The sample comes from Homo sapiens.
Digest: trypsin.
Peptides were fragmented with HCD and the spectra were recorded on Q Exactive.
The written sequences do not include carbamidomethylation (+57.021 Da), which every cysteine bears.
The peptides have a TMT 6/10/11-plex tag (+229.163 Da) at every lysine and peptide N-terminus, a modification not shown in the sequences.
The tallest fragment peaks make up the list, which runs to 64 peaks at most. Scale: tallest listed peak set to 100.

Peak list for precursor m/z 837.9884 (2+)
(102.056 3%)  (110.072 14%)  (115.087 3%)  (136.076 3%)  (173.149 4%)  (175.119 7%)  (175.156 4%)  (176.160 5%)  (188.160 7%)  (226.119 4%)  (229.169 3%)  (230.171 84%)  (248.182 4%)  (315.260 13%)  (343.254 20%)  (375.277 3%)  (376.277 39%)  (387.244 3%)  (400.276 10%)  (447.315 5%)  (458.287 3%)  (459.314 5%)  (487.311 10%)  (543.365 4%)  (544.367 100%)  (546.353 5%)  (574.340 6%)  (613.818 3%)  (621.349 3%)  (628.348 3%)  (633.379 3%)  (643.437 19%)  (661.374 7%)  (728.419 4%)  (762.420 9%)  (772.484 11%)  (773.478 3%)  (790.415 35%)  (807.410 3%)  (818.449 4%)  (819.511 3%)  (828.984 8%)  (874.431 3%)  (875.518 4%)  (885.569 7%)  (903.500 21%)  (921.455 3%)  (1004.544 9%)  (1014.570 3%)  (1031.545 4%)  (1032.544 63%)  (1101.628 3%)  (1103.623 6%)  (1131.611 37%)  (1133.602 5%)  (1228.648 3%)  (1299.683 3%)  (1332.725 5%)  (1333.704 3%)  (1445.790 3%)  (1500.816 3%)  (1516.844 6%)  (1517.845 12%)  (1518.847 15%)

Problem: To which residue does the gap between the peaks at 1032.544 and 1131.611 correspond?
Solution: For a gap of 99.067, the match is valine (V), with residue mass 99.068.

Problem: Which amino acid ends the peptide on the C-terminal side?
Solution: K, that is, lysine.

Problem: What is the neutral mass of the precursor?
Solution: 1673.962 Da, i.e. (m/z − 1.00728) × 2.

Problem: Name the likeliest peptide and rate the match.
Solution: {"LGSSSEIEVPAK": "firm, 99%"}

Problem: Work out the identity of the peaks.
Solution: {"imm(E)": 102.056, "whole tag": 230.171, "a1": 315.260, "b1": 343.254, "y1": 376.277, "b2": 400.276, "y2": 447.315, "a3": 459.314, "b3": 487.311, "y3": 544.367, "b4": 574.340, "a5": 633.379, "y4": 643.437, "b5": 661.374, "a6": 762.420, "y5": 772.484, "b6": 790.415, "precursor-H2O++": 828.984, "y6": 885.569, "b7": 903.500, "a8": 1004.544, "b8": 1032.544, "y8": 1101.628, "a9": 1103.623, "b9": 1131.611, "y11": 1332.725}

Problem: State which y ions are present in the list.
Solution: y1, y2, y3, y4, y5, y6, y8 and y11.

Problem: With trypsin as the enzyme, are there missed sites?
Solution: It has none.